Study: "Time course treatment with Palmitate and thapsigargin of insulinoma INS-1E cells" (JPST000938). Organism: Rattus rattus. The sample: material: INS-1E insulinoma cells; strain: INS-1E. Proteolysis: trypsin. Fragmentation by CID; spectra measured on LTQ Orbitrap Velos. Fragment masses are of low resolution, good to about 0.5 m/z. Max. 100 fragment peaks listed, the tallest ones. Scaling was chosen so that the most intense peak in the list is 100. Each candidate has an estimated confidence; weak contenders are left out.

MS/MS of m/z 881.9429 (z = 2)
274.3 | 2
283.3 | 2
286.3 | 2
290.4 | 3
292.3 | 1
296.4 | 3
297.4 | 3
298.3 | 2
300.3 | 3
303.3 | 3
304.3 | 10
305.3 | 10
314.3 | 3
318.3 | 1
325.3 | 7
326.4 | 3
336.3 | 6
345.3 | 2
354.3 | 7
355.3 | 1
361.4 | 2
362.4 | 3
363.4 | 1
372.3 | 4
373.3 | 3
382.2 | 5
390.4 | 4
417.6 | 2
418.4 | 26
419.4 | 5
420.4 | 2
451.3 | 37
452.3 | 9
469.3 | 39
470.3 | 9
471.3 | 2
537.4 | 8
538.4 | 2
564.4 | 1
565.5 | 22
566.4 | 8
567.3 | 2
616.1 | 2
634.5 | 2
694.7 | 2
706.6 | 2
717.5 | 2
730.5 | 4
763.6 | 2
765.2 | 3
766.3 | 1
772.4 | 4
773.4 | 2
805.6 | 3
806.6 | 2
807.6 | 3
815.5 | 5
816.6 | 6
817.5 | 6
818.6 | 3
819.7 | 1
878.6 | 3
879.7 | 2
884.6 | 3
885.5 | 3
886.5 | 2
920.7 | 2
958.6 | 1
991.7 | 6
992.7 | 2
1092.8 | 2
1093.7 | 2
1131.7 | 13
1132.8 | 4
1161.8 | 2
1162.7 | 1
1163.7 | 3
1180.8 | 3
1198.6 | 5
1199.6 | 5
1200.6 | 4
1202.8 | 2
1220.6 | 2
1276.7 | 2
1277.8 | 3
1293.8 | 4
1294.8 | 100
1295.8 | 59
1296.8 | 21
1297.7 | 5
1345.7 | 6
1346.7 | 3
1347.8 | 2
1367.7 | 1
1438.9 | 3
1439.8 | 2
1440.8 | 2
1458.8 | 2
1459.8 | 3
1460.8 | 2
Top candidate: (itraq8)-LFPTDITSDPHTD (0.99)
Modifications: an iTRAQ 8-plex tag on the N-terminus | Calculated monoisotopic mass: 1761.8728 Da | Mass error: -0.9 ppm | Explained intensity: 64% | Bonds covered: 7 of 12 | Measured neutral mass: 1761.871 Da | Stretches of unproven order: P3-D5, S8-D9, H11-D13
Fragment ions:
336.3 → y6^2
354.3 → y3-H2O
355.3 → y3-H2O+i
372.3 → y3
390.4 → a1
418.4 → b1
419.4 → b1+i
451.3 → y4-H2O
452.3 → y4-H2O+i
469.3 → y4
470.3 → y4+i
537.4 → a2
565.5 → b2
566.4 → b2+i
772.4 → y7
773.4 → y7+i
878.6 → b5
879.7 → b5+i
885.5 → y8
886.5 → y8+i
991.7 → b6
992.7 → b6+i
1092.8 → b7
1093.7 → b7+i
1198.6 → y11
1199.6 → y11+i
1276.7 → b9-H2O
1294.8 → b9
1295.8 → b9+i
1345.7 → y12
1346.7 → y12+i